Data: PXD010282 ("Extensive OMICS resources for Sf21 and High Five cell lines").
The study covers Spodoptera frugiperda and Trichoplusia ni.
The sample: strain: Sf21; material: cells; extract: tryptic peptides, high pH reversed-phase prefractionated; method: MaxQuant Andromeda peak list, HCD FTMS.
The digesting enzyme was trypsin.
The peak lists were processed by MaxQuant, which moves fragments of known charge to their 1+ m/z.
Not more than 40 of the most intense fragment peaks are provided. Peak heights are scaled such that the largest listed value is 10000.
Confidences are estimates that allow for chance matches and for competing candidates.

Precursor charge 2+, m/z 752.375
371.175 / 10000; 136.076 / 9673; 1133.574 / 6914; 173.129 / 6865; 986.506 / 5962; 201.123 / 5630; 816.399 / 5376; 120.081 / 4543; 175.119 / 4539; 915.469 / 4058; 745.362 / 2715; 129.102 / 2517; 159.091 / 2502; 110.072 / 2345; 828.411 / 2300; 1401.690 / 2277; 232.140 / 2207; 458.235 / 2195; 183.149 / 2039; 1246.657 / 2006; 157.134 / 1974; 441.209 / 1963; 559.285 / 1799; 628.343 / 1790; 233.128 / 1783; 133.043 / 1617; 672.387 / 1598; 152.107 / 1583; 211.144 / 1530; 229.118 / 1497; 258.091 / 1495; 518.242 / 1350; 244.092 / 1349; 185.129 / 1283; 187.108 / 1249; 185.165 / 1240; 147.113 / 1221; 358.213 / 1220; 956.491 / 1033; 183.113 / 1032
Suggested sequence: C[Carbamidomethyl]PIFAVAWTPEGR (0.99)
Molecular formula: C69H102N18O18S
Calculated monoisotopic mass: 1502.7340 Da
Precursor neutral mass: 1502.735 Da
Order not shown by the fragments: C1-P2, P10-E11
What each peak is:
371.175 / 10000 = b3+; 136.076 / 9673 = none; 1133.574 / 6914 = y10+; 173.129 / 6865 = none; 986.506 / 5962 = y9+; 201.123 / 5630 = none; 816.399 / 5376 = y7+; 120.081 / 4543 = immonium F; 175.119 / 4539 = y1+; 915.469 / 4058 = y8+; 745.362 / 2715 = y6+; 129.102 / 2517 = none; 159.091 / 2502 = immonium W; 110.072 / 2345 = none; 828.411 / 2300 = none; 1401.690 / 2277 = none; 232.140 / 2207 = y2+; 458.235 / 2195 = y4+; 183.149 / 2039 = internal-PI-CO; 1246.657 / 2006 = y11+; 157.134 / 1974 = none; 441.209 / 1963 = y4-NH3+; 559.285 / 1799 = y5+; 628.343 / 1790 = none; 233.128 / 1783 = none; 133.043 / 1617 = a1+; 672.387 / 1598 = none; 152.107 / 1583 = none; 211.144 / 1530 = internal-PI; 229.118 / 1497 = none; 258.091 / 1495 = b2+; 518.242 / 1350 = b4+; 244.092 / 1349 = none; 185.129 / 1283 = none; 187.108 / 1249 = none; 185.165 / 1240 = none; 147.113 / 1221 = none; 358.213 / 1220 = internal-PIF; 956.491 / 1033 = none; 183.113 / 1032 = none